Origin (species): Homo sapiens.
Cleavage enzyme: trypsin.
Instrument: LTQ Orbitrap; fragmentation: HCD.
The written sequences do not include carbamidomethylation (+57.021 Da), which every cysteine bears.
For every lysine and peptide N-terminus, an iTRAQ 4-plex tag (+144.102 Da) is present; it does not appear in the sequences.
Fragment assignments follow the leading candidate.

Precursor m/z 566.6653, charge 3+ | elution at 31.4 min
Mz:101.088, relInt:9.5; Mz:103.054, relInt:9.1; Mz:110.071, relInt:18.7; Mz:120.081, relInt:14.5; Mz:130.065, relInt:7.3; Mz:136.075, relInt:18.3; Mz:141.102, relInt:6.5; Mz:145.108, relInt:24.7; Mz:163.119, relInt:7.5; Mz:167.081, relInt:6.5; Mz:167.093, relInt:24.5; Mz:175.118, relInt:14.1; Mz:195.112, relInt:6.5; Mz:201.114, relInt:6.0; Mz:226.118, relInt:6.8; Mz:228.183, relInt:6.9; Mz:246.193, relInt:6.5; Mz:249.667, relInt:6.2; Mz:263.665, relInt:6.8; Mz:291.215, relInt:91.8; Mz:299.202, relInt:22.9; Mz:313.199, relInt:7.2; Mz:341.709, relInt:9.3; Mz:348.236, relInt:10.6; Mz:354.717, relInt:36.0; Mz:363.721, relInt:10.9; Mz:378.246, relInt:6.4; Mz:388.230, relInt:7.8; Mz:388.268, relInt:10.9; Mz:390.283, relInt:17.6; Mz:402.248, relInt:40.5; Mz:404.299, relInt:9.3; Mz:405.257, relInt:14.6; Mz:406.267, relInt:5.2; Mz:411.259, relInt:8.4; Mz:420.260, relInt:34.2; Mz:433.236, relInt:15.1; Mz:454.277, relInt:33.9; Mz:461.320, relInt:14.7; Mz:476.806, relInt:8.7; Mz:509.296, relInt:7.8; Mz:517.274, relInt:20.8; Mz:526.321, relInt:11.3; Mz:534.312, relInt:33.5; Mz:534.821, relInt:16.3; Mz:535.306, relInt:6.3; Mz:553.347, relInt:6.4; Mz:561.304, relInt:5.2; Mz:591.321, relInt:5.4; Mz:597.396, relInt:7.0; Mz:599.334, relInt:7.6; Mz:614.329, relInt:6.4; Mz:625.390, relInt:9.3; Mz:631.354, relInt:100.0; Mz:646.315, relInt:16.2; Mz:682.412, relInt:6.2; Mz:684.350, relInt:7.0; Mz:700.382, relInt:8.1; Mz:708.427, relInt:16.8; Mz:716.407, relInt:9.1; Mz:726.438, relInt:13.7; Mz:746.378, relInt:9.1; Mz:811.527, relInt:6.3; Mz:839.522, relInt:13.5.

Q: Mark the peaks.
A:
145.108 → tag ion
226.118 → PQ internal
263.665 → b3^2
291.215 → y1
313.199 → b4^2
354.717 → b5-H2O^2
363.721 → b5^2
402.248 → y2-H2O
411.259 → b6-H2O^2
420.260 → y2
476.806 → b7^2
509.296 → b3-NH3
517.274 → y3-NH3
526.321 → b3
534.312 → b8^2
597.396 → a4
614.329 → y4-NH3
625.390 → b4
631.354 → y4
708.427 → b5-H2O
726.438 → b5
746.378 → y5
811.527 → a6
839.522 → b6

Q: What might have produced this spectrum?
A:
#1 RPQVTLLDPNEK | very strong

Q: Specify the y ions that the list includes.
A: y1, y2, y4 and y5.

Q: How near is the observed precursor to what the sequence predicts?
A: With a calculated m/z of 566.6645, the error comes to +1.5 ppm.

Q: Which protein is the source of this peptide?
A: NADH-cytochrome b5 reductase 1 (CYB5R1, Q9UHQ9), residues 35 to 46.

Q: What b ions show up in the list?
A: b3, b4, b5, b6, b7 and b8.